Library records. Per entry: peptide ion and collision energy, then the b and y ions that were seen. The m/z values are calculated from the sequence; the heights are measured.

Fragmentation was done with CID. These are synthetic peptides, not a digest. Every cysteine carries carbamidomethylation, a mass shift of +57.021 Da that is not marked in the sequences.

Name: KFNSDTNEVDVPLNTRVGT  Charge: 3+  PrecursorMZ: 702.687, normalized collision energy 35
x: 857.484 int: 100 label: y8, x: 625.288 int: 66 label: b11^2, x: 915.945 int: 66 label: y17^2, x: 915.953 int: 66 label: b16^2, x: 429.246 int: 66 label: y8^2,
x: 965.487 int: 57 label: b17^2, x: 1249.570 int: 53 label: b11, x: 575.754 int: 49 label: b10^2, x: 1150.501 int: 27 label: b10, x: 647.347 int: 20 label: y6,
x: 936.406 int: 14 label: b8, x: 730.357 int: 13 label: b13^2, x: 478.780 int: 11 label: y9^2, x: 518.241 int: 9 label: b9^2, x: 693.320 int: 9 label: b6,
x: 993.998 int: 9 label: b18^2, x: 673.815 int: 9 label: b12^2, x: 787.378 int: 9 label: b14^2, x: 1071.579 int: 9 label: y10, x: 760.431 int: 8 label: y7,
x: 533.304 int: 8 label: y5, x: 1035.474 int: 7 label: b9, x: 468.707 int: 6 label: b8^2, x: 837.902 int: 6 label: b15^2, x: 585.828 int: 6 label: y11^2,
x: 432.257 int: 5 label: y4, x: 956.552 int: 4 label: y9, x: 650.349 int: 4 label: y12^2, x: 592.273 int: 3 label: b5, x: 276.155 int: 2 label: y3,
x: 276.171 int: 2 label: b2, x: 536.293 int: 2 label: y10^2, x: 807.363 int: 2 label: b7, x: 477.246 int: 1 label: b4, x: 390.214 int: 1 label: b3,
x: 989.479 int: 1 label: y18^2, x: 1170.648 int: 1 label: y11, x: 404.185 int: 1 label: b7^2, x: 347.164 int: 1 label: b6^2, x: 324.177 int: 1 label: y6^2,
x: 1459.706 int: 1 label: b13, x: 380.719 int: 1 label: y7^2, x: 267.156 int: 1 label: y5^2, x: 707.370 int: 1 label: y13^2, x: 239.126 int: 1 label: b4^2

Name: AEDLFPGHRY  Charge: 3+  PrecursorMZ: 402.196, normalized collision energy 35
x: 502.751 int: 100 label: y8^2, x: 201.087 int: 13 label: b2, x: 512.254 int: 12 label: b9^2, x: 388.696 int: 8 label: y6^2, x: 567.272 int: 8 label: y9^2,
x: 629.315 int: 6 label: y5, x: 315.161 int: 6 label: y5^2, x: 445.238 int: 5 label: y7^2, x: 316.114 int: 3 label: b3, x: 182.081 int: 2 label: y1,
x: 429.198 int: 1 label: b4, x: 576.266 int: 1 label: b5, x: 475.241 int: 1 label: y3, x: 532.263 int: 1 label: y4, x: 338.182 int: 1 label: y2,
x: 776.384 int: 1 label: y6, x: 238.124 int: 1 label: y3^2, x: 266.635 int: 1 label: y4^2, x: 673.319 int: 1 label: b6, x: 434.203 int: 1 label: b8^2,
x: 730.341 int: 1 label: b7

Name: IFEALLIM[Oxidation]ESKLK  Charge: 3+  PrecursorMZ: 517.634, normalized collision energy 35
x: 645.871 int: 100 label: y11^2, x: 646.352 int: 100 label: b11^2, x: 719.405 int: 55 label: y12^2, x: 261.160 int: 9 label: b2, x: 581.349 int: 6 label: y10^2,
x: 489.289 int: 4 label: y8^2, x: 545.831 int: 3 label: y9^2, x: 687.408 int: 3 label: b6, x: 432.747 int: 2 label: y7^2, x: 390.202 int: 1 label: b3,
x: 574.324 int: 1 label: b5, x: 461.239 int: 1 label: b4, x: 751.402 int: 1 label: y6, x: 604.366 int: 1 label: y5, x: 260.197 int: 1 label: y2,
x: 376.205 int: 1 label: y6^2, x: 864.486 int: 1 label: y7, x: 475.324 int: 1 label: y4, x: 800.492 int: 1 label: b7, x: 388.292 int: 1 label: y3,
x: 977.570 int: 1 label: y8, x: 1291.697 int: 1 label: b11, x: 1090.654 int: 1 label: y9, x: 1163.602 int: 1 label: b10, x: 147.113 int: 1 label: y1,
x: 238.166 int: 1 label: y4^2, x: 947.527 int: 1 label: b8

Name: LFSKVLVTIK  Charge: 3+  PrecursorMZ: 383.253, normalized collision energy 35
x: 444.300 int: 100 label: y8^2, x: 517.834 int: 64 label: y9^2, x: 444.781 int: 59 label: b8^2, x: 361.245 int: 38 label: y3, x: 261.160 int: 16 label: b2,
x: 460.313 int: 14 label: y4, x: 672.465 int: 7 label: y6, x: 573.397 int: 6 label: y5, x: 400.784 int: 5 label: y7^2, x: 344.723 int: 4 label: b6^2,
x: 336.736 int: 4 label: y6^2, x: 147.113 int: 3 label: y1, x: 688.439 int: 3 label: b6, x: 575.355 int: 3 label: b5, x: 230.660 int: 3 label: y4^2,
x: 287.202 int: 3 label: y5^2, x: 130.602 int: 2 label: y2^2, x: 394.257 int: 2 label: b7^2, x: 476.287 int: 2 label: b4, x: 348.192 int: 1 label: b3,
x: 288.181 int: 1 label: b5^2, x: 501.323 int: 1 label: b9^2, x: 260.197 int: 1 label: y2, x: 888.555 int: 1 label: b8, x: 787.508 int: 1 label: b7,
x: 238.647 int: 1 label: b4^2, x: 181.126 int: 1 label: y3^2, x: 800.560 int: 1 label: y7, x: 887.592 int: 1 label: y8

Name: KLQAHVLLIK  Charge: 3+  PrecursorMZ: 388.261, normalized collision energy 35
x: 517.840 int: 100 label: y9^2, x: 452.292 int: 57 label: b8^2, x: 486.365 int: 41 label: y4, x: 585.433 int: 30 label: y5, x: 508.834 int: 22 label: b9^2,
x: 373.281 int: 18 label: y3, x: 289.674 int: 17 label: b5^2, x: 578.341 int: 16 label: b5, x: 147.113 int: 15 label: y1, x: 339.208 int: 12 label: b6^2,
x: 395.750 int: 7 label: b7^2, x: 370.245 int: 6 label: b3, x: 293.220 int: 6 label: y5^2, x: 397.268 int: 6 label: y7^2, x: 260.197 int: 5 label: y2,
x: 242.186 int: 5 label: b2, x: 793.529 int: 4 label: y7, x: 903.577 int: 4 label: b8, x: 441.282 int: 4 label: b4, x: 361.750 int: 3 label: y6^2,
x: 722.492 int: 3 label: y6, x: 790.493 int: 2 label: b7, x: 677.409 int: 2 label: b6, x: 243.686 int: 1 label: y4^2, x: 187.144 int: 1 label: y3^2

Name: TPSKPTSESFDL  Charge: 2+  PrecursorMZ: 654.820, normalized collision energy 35
x: 589.272 int: 100 label: b11^2, x: 1062.510 int: 15 label: b10, x: 604.296 int: 15 label: y11^2, x: 828.410 int: 14 label: b8, x: 895.404 int: 13 label: y8,
x: 915.442 int: 9 label: b9, x: 610.272 int: 9 label: y5, x: 612.335 int: 7 label: b6, x: 481.229 int: 6 label: y4, x: 531.759 int: 6 label: b10^2,
x: 247.129 int: 6 label: y2, x: 414.235 int: 6 label: b4, x: 1110.531 int: 5 label: y10, x: 1177.537 int: 5 label: b11, x: 458.225 int: 4 label: b9^2,
x: 350.187 int: 3 label: b7^2, x: 699.367 int: 3 label: b7, x: 394.197 int: 3 label: y3, x: 199.108 int: 3 label: b2, x: 1023.499 int: 3 label: y9,
x: 697.304 int: 2 label: y6, x: 512.253 int: 2 label: y9^2, x: 511.287 int: 1 label: b5, x: 286.140 int: 1 label: b3, x: 798.352 int: 1 label: y7,
x: 1207.584 int: 1 label: y11

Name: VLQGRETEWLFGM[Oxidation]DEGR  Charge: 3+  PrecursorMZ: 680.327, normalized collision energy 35
x: 827.335 int: 100 label: y7, x: 606.822 int: 74 label: b10^2, x: 550.280 int: 58 label: b9^2, x: 414.171 int: 34 label: y7^2, x: 623.245 int: 30 label: y5,
x: 913.474 int: 23 label: b8, x: 913.910 int: 23 label: y15^2, x: 1212.637 int: 18 label: b10, x: 1099.553 int: 17 label: b9, x: 563.753 int: 16 label: y9^2,
x: 708.867 int: 15 label: b12^2, x: 361.183 int: 14 label: y3, x: 940.419 int: 12 label: y8, x: 470.713 int: 12 label: y8^2, x: 782.385 int: 11 label: b13^2,
x: 476.210 int: 10 label: y4, x: 849.881 int: 10 label: y14^2, x: 232.140 int: 7 label: y2, x: 628.274 int: 4 label: y10^2, x: 839.898 int: 4 label: b14^2,
x: 457.241 int: 4 label: b8^2, x: 554.341 int: 4 label: b5, x: 932.930 int: 3 label: b16^2, x: 340.637 int: 3 label: y6^2, x: 312.126 int: 3 label: y5^2,
x: 1126.499 int: 2 label: y9, x: 1359.706 int: 2 label: b11, x: 341.218 int: 2 label: b3, x: 784.431 int: 2 label: b7, x: 970.452 int: 2 label: y16^2,
x: 213.160 int: 1 label: b2, x: 342.195 int: 1 label: b6^2, x: 821.370 int: 1 label: y13^2, x: 743.319 int: 1 label: y12^2, x: 398.240 int: 1 label: b4,
x: 1356.589 int: 1 label: y11

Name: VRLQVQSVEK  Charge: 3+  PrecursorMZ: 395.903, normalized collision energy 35
x: 462.256 int: 100 label: y4, x: 362.727 int: 93 label: b6^2, x: 590.314 int: 69 label: y5, x: 298.698 int: 66 label: b5^2, x: 497.319 int: 60 label: b4,
x: 249.163 int: 29 label: b4^2, x: 596.388 int: 23 label: b5, x: 295.661 int: 20 label: y5^2, x: 345.195 int: 20 label: y6^2, x: 465.766 int: 17 label: y8^2,
x: 689.383 int: 17 label: y6, x: 375.224 int: 16 label: y3, x: 520.298 int: 15 label: b9^2, x: 256.177 int: 10 label: b2, x: 276.155 int: 10 label: y2,
x: 543.817 int: 8 label: y9^2, x: 455.777 int: 8 label: b8^2, x: 406.243 int: 6 label: b7^2, x: 231.632 int: 6 label: y4^2, x: 147.113 int: 5 label: y1,
x: 369.261 int: 3 label: b3, x: 724.446 int: 3 label: b6, x: 185.134 int: 1 label: b3^2, x: 409.224 int: 1 label: y7^2, x: 811.478 int: 1 label: b7,
x: 910.547 int: 1 label: b8, x: 817.441 int: 1 label: y7

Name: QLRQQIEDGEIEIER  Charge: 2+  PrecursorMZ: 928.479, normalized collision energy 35
x: 845.436 int: 100 label: y7, x: 1011.522 int: 76 label: b8, x: 896.495 int: 13 label: b7, x: 659.372 int: 13 label: y5, x: 960.463 int: 11 label: y8,
x: 1197.586 int: 10 label: b10, x: 398.251 int: 8 label: b3, x: 1681.839 int: 8 label: b14, x: 417.246 int: 7 label: y3, x: 1439.713 int: 7 label: b12,
x: 1089.506 int: 5 label: y9, x: 1458.707 int: 4 label: y12, x: 864.450 int: 4 label: y14^2, x: 841.423 int: 3 label: b14^2, x: 807.908 int: 3 label: y13^2,
x: 1202.590 int: 3 label: y10, x: 767.452 int: 3 label: b6, x: 546.288 int: 3 label: y4, x: 1310.670 int: 2 label: b11, x: 720.360 int: 2 label: b12^2,
x: 1330.649 int: 2 label: y11, x: 526.310 int: 2 label: b4, x: 1552.797 int: 1 label: b13, x: 599.297 int: 1 label: b10^2, x: 654.368 int: 1 label: b5,
x: 1068.543 int: 1 label: b9, x: 304.162 int: 1 label: y2, x: 788.415 int: 1 label: y6, x: 506.265 int: 1 label: b8^2, x: 729.857 int: 1 label: y12^2,
x: 534.775 int: 1 label: b9^2, x: 423.222 int: 1 label: y7^2, x: 601.799 int: 1 label: y10^2, x: 545.257 int: 1 label: y9^2, x: 1727.892 int: 1 label: y14

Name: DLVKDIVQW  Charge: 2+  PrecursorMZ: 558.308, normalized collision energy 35
x: 911.520 int: 100 label: b8, x: 783.461 int: 59 label: b7, x: 205.097 int: 36 label: y1, x: 333.156 int: 32 label: y2, x: 887.499 int: 21 label: y7,
x: 456.263 int: 21 label: b8^2, x: 456.282 int: 21 label: b4, x: 684.393 int: 20 label: b6, x: 788.430 int: 19 label: y6, x: 229.118 int: 16 label: b2,
x: 328.187 int: 14 label: b3, x: 432.224 int: 13 label: y3, x: 660.335 int: 10 label: y5, x: 392.234 int: 2 label: b7^2, x: 444.253 int: 2 label: y7^2,
x: 571.309 int: 1 label: b5, x: 545.308 int: 1 label: y4, x: 500.795 int: 1 label: y8^2, x: 286.158 int: 1 label: b5^2

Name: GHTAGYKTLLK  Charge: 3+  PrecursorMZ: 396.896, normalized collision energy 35
x: 497.800 int: 100 label: y9^2, x: 521.788 int: 34 label: b10^2, x: 474.329 int: 29 label: y4, x: 195.088 int: 26 label: b2, x: 587.257 int: 21 label: b6,
x: 147.113 int: 13 label: y1, x: 465.246 int: 11 label: b9^2, x: 447.276 int: 10 label: y8^2, x: 373.281 int: 6 label: y3, x: 260.197 int: 6 label: y2,
x: 411.758 int: 6 label: y7^2, x: 602.424 int: 5 label: y5, x: 715.352 int: 5 label: b7, x: 296.135 int: 4 label: b3, x: 187.144 int: 4 label: y3^2,
x: 301.715 int: 4 label: y5^2, x: 424.194 int: 4 label: b5, x: 237.668 int: 3 label: y4^2, x: 383.247 int: 2 label: y6^2, x: 367.172 int: 2 label: b4,
x: 822.508 int: 2 label: y7, x: 408.704 int: 2 label: b8^2, x: 358.180 int: 1 label: b7^2, x: 929.484 int: 1 label: b9, x: 765.487 int: 1 label: y6,
x: 294.132 int: 1 label: b6^2, x: 816.400 int: 1 label: b8, x: 566.330 int: 1 label: y10^2, x: 893.545 int: 1 label: y8, x: 994.593 int: 1 label: y9,
x: 184.090 int: 1 label: b4^2

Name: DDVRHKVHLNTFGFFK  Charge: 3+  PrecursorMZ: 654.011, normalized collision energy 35
x: 907.460 int: 100 label: b15^2, x: 555.790 int: 100 label: y9^2, x: 645.340 int: 74 label: y5, x: 550.802 int: 58 label: b9^2, x: 860.430 int: 53 label: y7,
x: 833.926 int: 49 label: b14^2, x: 850.453 int: 46 label: b7, x: 605.324 int: 44 label: y10^2, x: 973.514 int: 43 label: y8, x: 746.387 int: 35 label: y6,
x: 494.260 int: 35 label: b8^2, x: 751.385 int: 34 label: b6, x: 760.392 int: 31 label: b13^2, x: 623.290 int: 27 label: b5, x: 731.881 int: 21 label: b12^2,
x: 607.823 int: 20 label: b10^2, x: 294.181 int: 16 label: y2, x: 865.486 int: 16 label: y14^2, x: 737.901 int: 16 label: y12^2, x: 425.730 int: 15 label: b7^2,
x: 815.952 int: 15 label: y13^2, x: 486.231 int: 15 label: b4, x: 1110.573 int: 14 label: y9, x: 441.250 int: 12 label: y3, x: 669.372 int: 12 label: y11^2,
x: 487.261 int: 9 label: y8^2, x: 498.271 int: 9 label: y4, x: 376.196 int: 8 label: b6^2, x: 330.130 int: 5 label: b3, x: 312.148 int: 4 label: b5^2,
x: 1100.596 int: 3 label: b9, x: 987.512 int: 3 label: b8, x: 231.061 int: 3 label: b2, x: 1209.641 int: 3 label: y10, x: 658.347 int: 3 label: b11^2,
x: 323.173 int: 2 label: y5^2, x: 1337.736 int: 1 label: y11, x: 221.128 int: 1 label: y3^2